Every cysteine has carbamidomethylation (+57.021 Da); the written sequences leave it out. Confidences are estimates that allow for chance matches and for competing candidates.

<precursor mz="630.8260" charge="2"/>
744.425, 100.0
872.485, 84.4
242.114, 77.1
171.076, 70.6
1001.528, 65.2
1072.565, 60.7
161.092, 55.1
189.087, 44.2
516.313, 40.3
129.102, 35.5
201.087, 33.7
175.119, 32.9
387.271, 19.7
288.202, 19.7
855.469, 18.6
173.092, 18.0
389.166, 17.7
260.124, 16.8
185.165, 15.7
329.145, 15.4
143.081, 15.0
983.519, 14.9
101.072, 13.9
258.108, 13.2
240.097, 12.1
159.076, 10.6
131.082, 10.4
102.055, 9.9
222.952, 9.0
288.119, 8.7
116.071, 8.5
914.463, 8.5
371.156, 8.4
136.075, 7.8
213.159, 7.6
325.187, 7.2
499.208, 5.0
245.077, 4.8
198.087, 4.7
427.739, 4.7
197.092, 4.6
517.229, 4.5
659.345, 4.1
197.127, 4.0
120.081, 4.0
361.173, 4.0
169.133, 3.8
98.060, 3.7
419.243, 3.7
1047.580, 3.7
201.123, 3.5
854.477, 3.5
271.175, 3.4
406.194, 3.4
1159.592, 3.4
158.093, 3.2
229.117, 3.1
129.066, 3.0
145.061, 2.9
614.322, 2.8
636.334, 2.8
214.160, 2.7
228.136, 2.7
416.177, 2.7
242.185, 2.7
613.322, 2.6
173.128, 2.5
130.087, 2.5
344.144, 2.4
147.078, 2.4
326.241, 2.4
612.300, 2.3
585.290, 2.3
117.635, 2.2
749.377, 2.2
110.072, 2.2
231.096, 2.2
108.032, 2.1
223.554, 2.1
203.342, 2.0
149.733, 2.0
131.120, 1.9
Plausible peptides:
1. TSAEQIDEVLR (prob. 99%)
Mods: none
Molecular formula: C52H89N15O21
Calculated monoisotopic mass: 1259.6357 Da
Precursor error: +1.3 ppm
Matched intensity: 82%
Order taken from the database: I6-D7
Annotation:
m/z 175.119: y1
m/z 288.202: y2
m/z 387.271: y3
m/z 516.313: y4
m/z 744.425: y6
m/z 872.485: y7
m/z 1001.528: y8
m/z 1072.565: y9
m/z 1159.592: y10
m/z 189.087: b2
m/z 260.124: b3
m/z 389.166: b4
m/z 517.229: b5
m/z 158.093: y1-NH3
m/z 271.175: y2-NH3
m/z 854.477: y7-H2O
m/z 427.739: y7-H2O++
m/z 983.519: y8-H2O
m/z 171.076: b2-H2O
m/z 242.114: b3-H2O
m/z 371.156: b4-H2O
m/z 612.300: b6-H2O
m/z 161.092: a2
m/z 361.173: a4
m/z 131.082: SA-CO internal
m/z 159.076: SA internal
m/z 173.092: AE-CO internal
m/z 185.165: VL-CO internal
m/z 201.087: AE internal
m/z 201.123: ID-CO internal
m/z 213.159: VL internal
m/z 229.117: ID internal
m/z 240.097: EQ-H2O internal
m/z 245.077: DE internal
m/z 258.108: EQ internal
m/z 288.119: SAE internal
m/z 329.145: AEQ internal
m/z 344.144: DEV internal
m/z 416.177: SAEQ internal
m/z 101.072: Q immonium
m/z 102.055: E immonium

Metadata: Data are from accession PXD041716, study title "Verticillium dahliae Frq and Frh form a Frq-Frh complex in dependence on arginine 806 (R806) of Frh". The origin of the sample is Verticillium dahliae JR2. Sample details: strain: JR2; material: mycelium; medium: simulated xylem medium; time: 2 days; extract: GFP pull-down eluate. Enzymatic digestion was performed using trypsin. What were the spectra measured on? Q Exactive HF. These are deconvoluted peaks, so an ion of higher charge, the precursor included, can appear at its 1+ m/z.